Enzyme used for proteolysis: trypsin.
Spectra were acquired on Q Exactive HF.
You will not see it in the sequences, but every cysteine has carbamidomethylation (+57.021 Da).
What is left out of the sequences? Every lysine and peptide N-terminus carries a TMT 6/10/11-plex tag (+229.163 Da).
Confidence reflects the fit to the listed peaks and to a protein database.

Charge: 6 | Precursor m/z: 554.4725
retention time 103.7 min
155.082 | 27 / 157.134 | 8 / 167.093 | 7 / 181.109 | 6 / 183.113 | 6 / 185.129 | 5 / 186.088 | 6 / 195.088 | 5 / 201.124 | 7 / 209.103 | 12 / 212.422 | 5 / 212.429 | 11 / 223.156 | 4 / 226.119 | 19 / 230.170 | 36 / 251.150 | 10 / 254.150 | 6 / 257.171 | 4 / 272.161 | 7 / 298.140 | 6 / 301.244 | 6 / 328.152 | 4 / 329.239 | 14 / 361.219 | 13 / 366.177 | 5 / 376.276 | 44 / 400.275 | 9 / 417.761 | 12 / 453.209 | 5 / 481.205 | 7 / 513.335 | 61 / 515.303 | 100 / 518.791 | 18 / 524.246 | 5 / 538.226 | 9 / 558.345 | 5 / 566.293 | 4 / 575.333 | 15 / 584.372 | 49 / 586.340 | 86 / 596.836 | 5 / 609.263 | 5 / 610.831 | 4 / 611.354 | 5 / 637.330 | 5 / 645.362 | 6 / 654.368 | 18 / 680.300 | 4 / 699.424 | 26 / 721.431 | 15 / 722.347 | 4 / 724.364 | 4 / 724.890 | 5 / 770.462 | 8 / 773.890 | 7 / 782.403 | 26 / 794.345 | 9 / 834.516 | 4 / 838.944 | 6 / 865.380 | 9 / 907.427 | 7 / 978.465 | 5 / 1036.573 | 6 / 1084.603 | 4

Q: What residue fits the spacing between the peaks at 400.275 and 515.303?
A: The two peaks differ by 115.028; this matches aspartate (D), residue mass 115.027.

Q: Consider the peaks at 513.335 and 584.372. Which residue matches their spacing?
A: The difference is 71.037, which corresponds to alanine (A), residue mass 71.037.

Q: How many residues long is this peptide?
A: 29 residues in total.

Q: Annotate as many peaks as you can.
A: y1 at 376.276 | y2 at 513.335 | y2++ at 257.171 | y3 at 584.372 | y4 at 721.431 | y4++ at 361.219 | y5 at 834.516 | y5++ at 417.761 | y7 at 1036.573 | y7++ at 518.791 | y8++ at 575.333 | y10++ at 654.368 | b1 at 329.239 | b2 at 400.275 | b3 at 515.303 | b4 at 586.340 | b5 at 699.424 | b6 at 770.462 | b11++ at 610.831 | b13++ at 724.890 | b14++ at 782.403 | b15++ at 838.944 | y10-H2O++ at 645.362 | b14-NH3++ at 773.890 | a1 at 301.244 | a4 at 558.345 | int(PG) at 155.082 | int(AL-CO) at 157.134 | int(GH-CO) at 167.093 | int(HA-CO) at 181.109 | int(LS-H2O) at 183.113 | int(AL) at 185.129 | int(AN) at 186.088 | int(GH) at 195.088 | int(LS) at 201.124 | int(HA) at 209.103 | int(HL-CO) at 223.156 | int(PGA) at 226.119 | int(HL) at 251.150 | int(ALS-H2O) at 254.150 | int(ALS) at 272.161 | int(HLD) at 366.177 | int(SDLH) at 453.209 | int(HLDD) at 481.205 | cleaved tag at 230.170

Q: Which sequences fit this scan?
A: VADALANAAGHLDDLPGALSALSDLHAHK
Confidence in the match: confident

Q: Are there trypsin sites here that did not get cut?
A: Missed sites: 0.

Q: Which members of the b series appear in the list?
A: b1, b2, b3, b4, b5, b6, b11, b13, b14 and b15.

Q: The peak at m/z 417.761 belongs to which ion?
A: m/z 417.761 corresponds to y5++, i.e. the last 5 residues (LHAHK), charge 2+.